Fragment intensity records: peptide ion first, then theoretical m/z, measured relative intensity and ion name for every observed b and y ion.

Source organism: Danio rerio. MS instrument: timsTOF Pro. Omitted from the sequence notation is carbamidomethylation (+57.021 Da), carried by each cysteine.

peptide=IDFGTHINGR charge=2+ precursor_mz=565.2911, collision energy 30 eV
'346.183': 71 [y3]
'459.267': 87 [y4]
'596.326': 55 [y5]
'671.315': 59 [b6]
'697.374': 17 [y6]
'754.395': 100 [y7]
'784.399': 51 [b7]
'901.464': 61 [y8]
'955.463': 29 [b9]
'1016.491': 67 [y9]

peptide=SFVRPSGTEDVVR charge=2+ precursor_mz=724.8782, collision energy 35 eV
'373.256': 97 [y3]
'488.283': 66 [y4]
'490.277': 83 [b4]
'674.362': 47 [b6]
'718.373': 56 [y6]
'775.394': 33 [y7]
'862.427': 34 [y8]
'959.479': 48 [y9]
'961.474': 100 [b9]
'1076.501': 59 [b10]
'1175.569': 16 [b11]
'1274.638': 36 [b12]

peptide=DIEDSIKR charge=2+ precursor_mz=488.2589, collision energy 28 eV
'229.118': 10 [b2]
'303.214': 18 [y2]
'358.161': 2 [b3]
'416.298': 10 [y3]
'473.188': 6 [b4]
'503.330': 41 [y4]
'560.220': 6 [b5]
'618.357': 41 [y5]
'747.400': 100 [y6]
'860.484': 2 [y7]